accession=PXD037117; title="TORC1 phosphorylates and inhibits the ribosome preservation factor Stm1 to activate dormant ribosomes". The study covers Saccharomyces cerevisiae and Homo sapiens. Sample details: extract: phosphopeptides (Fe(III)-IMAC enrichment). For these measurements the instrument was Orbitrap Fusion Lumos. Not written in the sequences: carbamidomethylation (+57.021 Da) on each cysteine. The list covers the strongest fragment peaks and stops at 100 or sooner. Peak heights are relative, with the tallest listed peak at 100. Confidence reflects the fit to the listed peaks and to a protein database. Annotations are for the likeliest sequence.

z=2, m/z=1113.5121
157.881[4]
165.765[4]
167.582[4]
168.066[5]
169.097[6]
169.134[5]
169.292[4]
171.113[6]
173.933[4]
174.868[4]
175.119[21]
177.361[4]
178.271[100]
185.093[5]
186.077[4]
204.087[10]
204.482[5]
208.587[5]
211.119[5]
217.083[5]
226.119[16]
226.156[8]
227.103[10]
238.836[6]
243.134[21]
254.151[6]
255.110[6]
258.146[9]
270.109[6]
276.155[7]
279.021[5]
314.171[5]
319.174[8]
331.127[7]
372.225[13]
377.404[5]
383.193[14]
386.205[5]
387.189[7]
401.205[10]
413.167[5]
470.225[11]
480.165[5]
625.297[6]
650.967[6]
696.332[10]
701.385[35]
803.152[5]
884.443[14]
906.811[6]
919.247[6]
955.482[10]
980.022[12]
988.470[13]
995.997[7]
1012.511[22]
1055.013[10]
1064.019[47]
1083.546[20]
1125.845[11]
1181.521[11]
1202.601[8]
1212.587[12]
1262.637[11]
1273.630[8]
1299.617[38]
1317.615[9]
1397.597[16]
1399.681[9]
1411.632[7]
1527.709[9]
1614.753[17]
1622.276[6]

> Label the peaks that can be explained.
y13-H3PO4 = 1299.617; y6 = 701.385; y10-H3PO4 = 1012.511; b2 = 243.134; y11-H3PO4 = 1083.546; y16-H3PO4 = 1614.753; y13 = 1397.597; b4-H2O = 383.193; y8-H3PO4 = 884.443; y12-H3PO4 = 1212.587; y11 = 1181.521; b4 = 401.205; y9-H3PO4 = 955.482; y2-H2O = 258.146; y2 = 276.155; y3-NH3 = 387.189; y3-H2O = 386.205; b3 = 314.171

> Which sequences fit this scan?
IEASLSEVSEAGAS(+79.97)NPSLQEK
Estimated probability: 95%
Not ruled out: none close

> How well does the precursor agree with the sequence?
Calculation gives m/z 1113.5123, hence an error of -0.2 ppm.

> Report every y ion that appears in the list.
y2, y6, y11 and y13.

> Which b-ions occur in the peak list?
b2, b3 and b4.

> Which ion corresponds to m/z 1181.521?
m/z 1181.521 corresponds to y11, i.e. the last 11 residues (AGASNPSLQEK), charge 1+.